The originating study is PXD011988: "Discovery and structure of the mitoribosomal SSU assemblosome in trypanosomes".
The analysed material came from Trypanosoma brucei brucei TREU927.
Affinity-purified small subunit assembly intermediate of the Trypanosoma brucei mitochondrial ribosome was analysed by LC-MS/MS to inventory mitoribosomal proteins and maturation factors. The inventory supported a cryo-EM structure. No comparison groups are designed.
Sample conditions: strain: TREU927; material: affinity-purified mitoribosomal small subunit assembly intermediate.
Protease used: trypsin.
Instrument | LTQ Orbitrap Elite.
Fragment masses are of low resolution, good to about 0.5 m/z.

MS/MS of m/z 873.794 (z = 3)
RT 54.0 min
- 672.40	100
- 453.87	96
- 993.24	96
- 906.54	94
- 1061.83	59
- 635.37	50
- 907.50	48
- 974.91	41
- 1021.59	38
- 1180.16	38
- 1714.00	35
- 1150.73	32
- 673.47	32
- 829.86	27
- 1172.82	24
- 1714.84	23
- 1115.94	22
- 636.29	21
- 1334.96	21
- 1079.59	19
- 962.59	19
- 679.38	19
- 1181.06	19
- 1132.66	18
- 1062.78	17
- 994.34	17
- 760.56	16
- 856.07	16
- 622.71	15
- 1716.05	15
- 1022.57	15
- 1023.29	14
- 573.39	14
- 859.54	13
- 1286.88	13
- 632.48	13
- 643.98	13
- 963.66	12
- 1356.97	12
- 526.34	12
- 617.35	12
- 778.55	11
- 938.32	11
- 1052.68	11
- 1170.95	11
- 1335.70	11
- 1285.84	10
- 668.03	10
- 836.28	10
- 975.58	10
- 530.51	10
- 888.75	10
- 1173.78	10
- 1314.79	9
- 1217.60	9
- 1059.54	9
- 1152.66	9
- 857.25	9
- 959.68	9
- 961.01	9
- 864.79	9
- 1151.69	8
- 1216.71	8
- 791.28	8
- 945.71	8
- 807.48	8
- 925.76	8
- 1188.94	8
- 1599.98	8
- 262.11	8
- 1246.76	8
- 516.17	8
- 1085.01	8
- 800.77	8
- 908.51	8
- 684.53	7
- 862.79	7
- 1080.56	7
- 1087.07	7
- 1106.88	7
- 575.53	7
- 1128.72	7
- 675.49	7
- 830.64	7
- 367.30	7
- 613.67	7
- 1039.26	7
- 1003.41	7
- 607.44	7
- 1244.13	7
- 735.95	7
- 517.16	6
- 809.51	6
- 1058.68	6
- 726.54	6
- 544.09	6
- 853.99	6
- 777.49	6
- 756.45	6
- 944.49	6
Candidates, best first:
* LSALLHPDDPILALEDPHPALEDK	high
Elemental formula: C118H187N29O38
Monoisotopic mass: 2618.3592 Da
Matched intensity: 64%
Organism: Trypanosoma brucei
Order not shown by the fragments: A3-L5, P7-D9, L21-E22, D23-K24
Fragment matches: y2 at 262.11, y8²⁺ at 453.87, b10²⁺ at 530.51, y5 at 575.53, a6 at 607.44, y11²⁺ at 632.48, b6 at 635.37, b6 M+1 at 636.29, y12²⁺ at 668.03, y6 at 672.40, y6 M+1 at 673.47, b13²⁺ at 679.38, b14-H2O²⁺ at 726.54, y22³⁺ at 807.48, y7 at 809.51, y15²⁺ at 829.86, y23³⁺ at 836.28, y8 at 906.54, y8 M+1 at 907.50, b9 at 962.59, b9 M+1 at 963.66, b18²⁺ at 974.91, y18²⁺ at 993.24, y9 at 1021.59, y9 M+1 at 1022.57, b19²⁺ at 1023.29, y19-H2O²⁺ at 1052.68, b20²⁺ at 1058.68, b10 at 1059.54, y19²⁺ at 1061.83, y10-H2O at 1132.66, y10 at 1150.73, y10 M+1 at 1151.69, b22-H2O²⁺ at 1170.95, b11 at 1172.82, b11 M+1 at 1173.78, y11-NH3 at 1246.76, b12 at 1285.84, b13 at 1356.97, b16 at 1714.00, b16 M+1 at 1714.84